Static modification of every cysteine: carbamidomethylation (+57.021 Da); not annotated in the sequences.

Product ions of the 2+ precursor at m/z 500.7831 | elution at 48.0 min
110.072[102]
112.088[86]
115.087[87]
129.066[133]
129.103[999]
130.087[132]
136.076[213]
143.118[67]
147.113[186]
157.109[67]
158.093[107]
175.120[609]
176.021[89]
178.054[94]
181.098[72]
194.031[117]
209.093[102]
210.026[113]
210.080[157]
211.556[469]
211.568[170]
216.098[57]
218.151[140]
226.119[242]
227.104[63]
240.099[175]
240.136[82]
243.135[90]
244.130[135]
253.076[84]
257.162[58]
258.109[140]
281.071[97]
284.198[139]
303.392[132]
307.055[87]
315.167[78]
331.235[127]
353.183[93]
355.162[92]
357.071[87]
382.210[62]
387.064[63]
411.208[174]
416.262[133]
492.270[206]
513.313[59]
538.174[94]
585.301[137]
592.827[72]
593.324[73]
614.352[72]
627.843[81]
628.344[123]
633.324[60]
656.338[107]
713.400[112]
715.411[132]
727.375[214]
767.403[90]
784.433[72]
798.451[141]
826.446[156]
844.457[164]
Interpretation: RELGEAAVR
Conf.: confident, 99%
Not ruled out: none found
Mods: none; Precursor error: +5.5 ppm; Precursor neutral mass: 999.552 Da
Assignments: 112.088: imm. R-NH3, 157.109: y1-H2O, 158.093: y1-NH3, 175.120: y1, 240.099: GEA-H2O internal, 257.162: y2-NH3, 258.109: GEA internal, 382.210: b3-NH3, 416.262: y4, 492.270: p-NH3++, 585.301: b5, 628.344: a6, 656.338: b6, 715.411: y7, 727.375: b7, 798.451: a8, 826.446: b8, 844.457: y8

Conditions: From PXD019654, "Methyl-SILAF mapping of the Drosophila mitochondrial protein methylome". Sample: Drosophila melanogaster. Protein digestion was performed with trypsin. Spectra were acquired by HCD fragmentation.